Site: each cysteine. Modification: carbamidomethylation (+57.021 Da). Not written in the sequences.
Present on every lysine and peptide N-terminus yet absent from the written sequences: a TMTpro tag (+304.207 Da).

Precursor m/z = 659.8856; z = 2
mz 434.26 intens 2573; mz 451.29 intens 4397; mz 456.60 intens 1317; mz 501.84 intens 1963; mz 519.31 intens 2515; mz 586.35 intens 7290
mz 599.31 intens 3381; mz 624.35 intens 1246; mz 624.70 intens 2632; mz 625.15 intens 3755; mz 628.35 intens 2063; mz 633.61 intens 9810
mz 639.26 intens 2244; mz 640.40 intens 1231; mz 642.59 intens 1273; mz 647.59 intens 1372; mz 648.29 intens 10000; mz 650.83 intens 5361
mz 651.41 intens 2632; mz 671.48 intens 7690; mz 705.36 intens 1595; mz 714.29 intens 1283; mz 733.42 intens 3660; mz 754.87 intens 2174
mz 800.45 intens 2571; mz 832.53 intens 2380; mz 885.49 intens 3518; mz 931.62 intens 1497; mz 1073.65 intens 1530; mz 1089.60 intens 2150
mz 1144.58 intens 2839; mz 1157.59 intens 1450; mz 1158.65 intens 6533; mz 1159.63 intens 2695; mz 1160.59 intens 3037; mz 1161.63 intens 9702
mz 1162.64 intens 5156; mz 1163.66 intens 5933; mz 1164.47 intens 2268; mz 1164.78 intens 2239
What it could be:
* EVDLAVAAAR (0.99)
Modified residues: only the fixed ones
Formula: C51[13C]7H100N14[15N]2O18
Calculated monoisotopic mass: 1317.7577 Da
Error: -0.8 ppm
Protein's organism: Streptomyces formicae
Measured neutral mass: 1317.757 Da
What each peak is: 434.26 [b1], 648.29 [b3], 650.83 [precursor-H2O 2+], 671.48 [y7], 733.42 [a4], 832.53 [b5], 885.49 [y9], 931.62 [b6], 1073.65 [b8], 1144.58 [b9]

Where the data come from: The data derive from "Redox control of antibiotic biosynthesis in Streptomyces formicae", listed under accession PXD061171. Origin (species): Streptomyces formicae. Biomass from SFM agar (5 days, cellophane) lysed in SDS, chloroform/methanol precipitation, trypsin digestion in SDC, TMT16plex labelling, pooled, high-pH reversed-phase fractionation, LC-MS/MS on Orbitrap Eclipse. Conditions of this sample: material: whole-cell biomass; medium: SFM agar; time: 5 days growth. Proteins were digested with trypsin. Which instrument and fragmentation? Orbitrap Eclipse and CID. Fragment tolerance: 0.5 m/z.